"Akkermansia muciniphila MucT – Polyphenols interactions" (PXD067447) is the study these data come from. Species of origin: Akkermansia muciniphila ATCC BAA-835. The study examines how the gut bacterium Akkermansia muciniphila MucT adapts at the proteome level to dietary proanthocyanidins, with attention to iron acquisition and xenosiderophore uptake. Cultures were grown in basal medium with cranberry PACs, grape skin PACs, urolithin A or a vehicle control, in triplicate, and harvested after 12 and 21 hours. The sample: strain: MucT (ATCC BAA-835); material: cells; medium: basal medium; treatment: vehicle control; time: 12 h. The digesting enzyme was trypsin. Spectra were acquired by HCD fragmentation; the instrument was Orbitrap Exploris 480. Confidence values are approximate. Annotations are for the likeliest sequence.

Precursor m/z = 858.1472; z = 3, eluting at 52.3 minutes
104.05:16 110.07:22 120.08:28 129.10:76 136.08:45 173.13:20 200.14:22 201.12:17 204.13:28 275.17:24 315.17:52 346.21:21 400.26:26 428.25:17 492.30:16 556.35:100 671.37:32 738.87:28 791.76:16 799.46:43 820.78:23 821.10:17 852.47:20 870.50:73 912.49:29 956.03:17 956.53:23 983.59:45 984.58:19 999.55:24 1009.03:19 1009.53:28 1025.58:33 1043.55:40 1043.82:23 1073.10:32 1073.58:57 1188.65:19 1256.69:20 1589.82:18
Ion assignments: imm H at 110.07, imm F at 120.08, y1-H2O at 129.10, imm Y at 136.08, a2 at 173.13, internal-AK at 200.14, b2 at 201.12, y2 at 204.13, y3 at 275.17, b3 at 315.17, y4 at 346.21, a4 at 400.26, b4 at 428.25, y10²⁺ at 492.30, y6 at 556.35, y7 at 671.37, b13²⁺ at 738.87, y8 at 799.46, precursor-NH3³⁺ at 852.47, y9 at 870.50, b8 at 912.49, y18²⁺ at 956.03, y18²⁺+i at 956.53, y10 at 983.59, y19²⁺ at 999.55, b18²⁺ at 1009.03, b18²⁺+i at 1009.53, b9 at 1025.58, y20²⁺ at 1073.10, b10 at 1188.65, y13 at 1256.69, b14 at 1589.82
Ranked matches:
  LSNIFSHILYQCGLIAKDPLAAGK (very likely, 90%)
Modifications: none | Elemental formula: C118H190N30O32S | Precursor error: +12.2 ppm | Intensity explained: 83% | Bond coverage: 18 of 23 | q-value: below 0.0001 | Protein: Integrase family protein (Amuc_1378, B2UKS9) | Position in protein: 318-341 | Taxon: Akkermansia muciniphila